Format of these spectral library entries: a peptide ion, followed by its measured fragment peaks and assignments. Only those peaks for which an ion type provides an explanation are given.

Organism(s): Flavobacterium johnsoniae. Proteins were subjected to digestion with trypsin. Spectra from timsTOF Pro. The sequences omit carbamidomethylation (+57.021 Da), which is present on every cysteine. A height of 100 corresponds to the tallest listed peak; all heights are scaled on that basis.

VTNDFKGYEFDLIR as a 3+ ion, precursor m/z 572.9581
```text
1516.742|100% "y12"
1012.500|49% "y8"
663.380|31% "y5"
516.312|29% "y4"
809.400|27% "y13++"
570.799|10% "y9++"
792.431|10% "y6"
701.855|7% "y11++"
331.124|7% "int(TND)"
762.370|6% "b7"
430.193|5% "b4"
```
Match probability: 99%

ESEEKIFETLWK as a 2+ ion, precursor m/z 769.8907
```text
1538.776|100% "prec"
823.436|7% "y6"
936.521|5% "y7"
333.186|3% "y2"
676.367|3% "y5"
547.322|3% "y4"
475.170|2% "b4"
1206.583|2% "b10"
698.338|2% "b6-H2O"
716.355|2% "b6"
588.833|2% "y9-H2O++ 13C"
588.333|2% "y9-H2O++"
1064.604|1% "y8"
696.828|1% "b11++"
863.411|1% "b7"
```
Match probability: 99%

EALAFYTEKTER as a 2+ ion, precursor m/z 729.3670
```text
1457.725|100% "prec"
1073.524|47% "y8"
926.461|30% "y7"
763.398|21% "y6"
572.787|17% "y9++"
405.209|10% "y3"
629.331|9% "y10++"
664.846|8% "y11++"
720.354|7% "prec-H2O++"
1144.554|7% "y9"
385.206|7% "b4"
296.159|4% "b3-H2O"
357.212|4% "a4"
662.335|4% "y5"
745.375|4% "y6-H2O"
1265.584|3% "b11-H2O"
314.173|3% "b3"
463.736|2% "y7++"
```
Match probability: 99%